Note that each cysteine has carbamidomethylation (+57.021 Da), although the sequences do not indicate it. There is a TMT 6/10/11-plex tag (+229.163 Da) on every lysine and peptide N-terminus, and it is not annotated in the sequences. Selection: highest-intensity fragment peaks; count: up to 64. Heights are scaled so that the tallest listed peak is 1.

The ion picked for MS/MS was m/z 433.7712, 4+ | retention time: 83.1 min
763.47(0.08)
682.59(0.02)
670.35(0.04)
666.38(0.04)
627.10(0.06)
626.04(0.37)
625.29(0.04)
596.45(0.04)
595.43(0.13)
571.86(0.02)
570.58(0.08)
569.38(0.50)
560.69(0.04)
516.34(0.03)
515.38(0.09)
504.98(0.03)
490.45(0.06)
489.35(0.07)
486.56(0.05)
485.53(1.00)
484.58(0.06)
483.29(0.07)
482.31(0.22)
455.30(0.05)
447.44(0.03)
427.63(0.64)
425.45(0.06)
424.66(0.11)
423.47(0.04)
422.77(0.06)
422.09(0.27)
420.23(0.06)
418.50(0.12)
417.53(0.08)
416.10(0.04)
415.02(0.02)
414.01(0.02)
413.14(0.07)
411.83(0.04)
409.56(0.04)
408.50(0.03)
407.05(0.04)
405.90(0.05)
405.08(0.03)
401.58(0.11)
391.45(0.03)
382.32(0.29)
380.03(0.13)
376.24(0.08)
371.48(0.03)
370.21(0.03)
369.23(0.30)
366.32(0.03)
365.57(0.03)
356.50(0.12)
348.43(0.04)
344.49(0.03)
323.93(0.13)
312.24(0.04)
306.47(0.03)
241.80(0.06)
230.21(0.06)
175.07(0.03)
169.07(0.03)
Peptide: DLGPKPALIGHR
Confidence in the match: 99%
Modifications: only the fixed ones; Precursor mass error: -0.2 ppm; Intensity explained: 49%; Bond coverage: 8 of 11; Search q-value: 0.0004; From protein: Glycerophosphodiester phosphodiesterase domain-containing protein 5 (GDPD5, Q8WTR4); Position in protein: 223-234; Species: Homo sapiens
Ions assigned: y1 (175.07), y2 (312.24), y3 (369.23), y3 13C (370.21), y7++ (382.32), y4 (482.31), y4 13C (483.29), b5++ (485.53), b3 (515.38), b3 13C (516.34), b7++ (569.38), y5 (595.43), y5 13C (596.45), b8++ (626.04), y6 (666.38), y7 (763.47)

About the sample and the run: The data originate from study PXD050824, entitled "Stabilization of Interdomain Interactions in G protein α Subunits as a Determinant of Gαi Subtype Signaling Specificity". Taxon: Homo sapiens. Digested with trypsin. Fragmentation was carried out by CID, with Orbitrap Fusion as the instrument. MS2 resolution: low (0.5 m/z tolerance).